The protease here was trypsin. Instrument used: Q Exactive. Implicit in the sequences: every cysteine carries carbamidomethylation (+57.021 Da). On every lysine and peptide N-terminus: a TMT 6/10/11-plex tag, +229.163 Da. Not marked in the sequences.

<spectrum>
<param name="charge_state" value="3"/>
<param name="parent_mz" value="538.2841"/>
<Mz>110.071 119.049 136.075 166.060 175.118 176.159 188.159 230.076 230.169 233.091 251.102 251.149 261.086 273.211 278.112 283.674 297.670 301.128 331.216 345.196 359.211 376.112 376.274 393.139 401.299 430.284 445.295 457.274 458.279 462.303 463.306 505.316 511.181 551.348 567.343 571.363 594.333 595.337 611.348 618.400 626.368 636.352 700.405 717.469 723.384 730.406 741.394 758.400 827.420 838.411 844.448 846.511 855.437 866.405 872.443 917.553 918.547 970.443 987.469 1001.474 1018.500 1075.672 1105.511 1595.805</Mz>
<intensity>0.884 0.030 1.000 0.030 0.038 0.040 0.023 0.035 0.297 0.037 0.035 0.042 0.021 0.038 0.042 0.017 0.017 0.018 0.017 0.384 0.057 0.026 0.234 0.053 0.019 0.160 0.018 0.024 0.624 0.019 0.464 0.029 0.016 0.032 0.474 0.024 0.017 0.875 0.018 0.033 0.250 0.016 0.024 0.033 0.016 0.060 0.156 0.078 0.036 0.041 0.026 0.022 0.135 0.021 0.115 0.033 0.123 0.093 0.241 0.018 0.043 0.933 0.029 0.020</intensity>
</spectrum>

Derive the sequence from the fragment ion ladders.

Precursor neutral mass is 1611.830 Da (m/z 538.2841, charge state 3+).

y-ion series, C-terminus onward, starting at 19.018 (water plus a proton):
y1 376.274: +357.256 = K(+229.16)
y2 463.306: +87.032 = S
y3 626.368: +163.062 = Y
y4 741.394: +115.026 = D
y5 855.437: +114.043 = N
y6 1018.500: +163.063 = Y
From the last y ion to the intact peptide (MH+): 594.34 = an unread stretch

From the N-terminus, the b series, with one proton (1.007) as its origin:
b1 345.196: +344.189 = D with the terminal +229.16
b2 458.279: +113.083 = L/I
b3 595.337: +137.058 = H
b4 758.400: +163.063 = Y
b5 872.443: +114.043 = N
b6 987.469: +115.026 = D
From the final b ion to the full peptide (MH+, water subtracted): 607.36 = an unread stretch

Peptide matched to the spectrum: DIHYNDYSK, computed mass 1611.830 Da. The masses do not tell L from I, so that choice is not read from the ladders.

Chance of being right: 99%
Interpreted peaks: 376.274 (y1); 463.306 (y2); 626.368 (y3); 741.394 (y4); 855.437 (y5); 1018.500 (y6); 345.196 (b1); 458.279 (b2); 595.337 (b3); 758.400 (b4); 872.443 (b5); 987.469 (b6); 445.295 (y2-18); 723.384 (y4-18); 838.411 (y5-17); 1001.474 (y6-17); 970.443 (b6-17); 430.284 (a2); 567.343 (a3); 730.406 (a4); 844.448 (a5); 230.076 (int(ND)); 233.091 (int(YS-18)); 251.102 (int(YS)); 251.149 (int(IH)); 278.112 (int(YN)); 301.128 (int(HY)); 393.139 (int(YND)); 110.071 (immonium H); 136.075 (immonium Y); 230.169 (whole tag)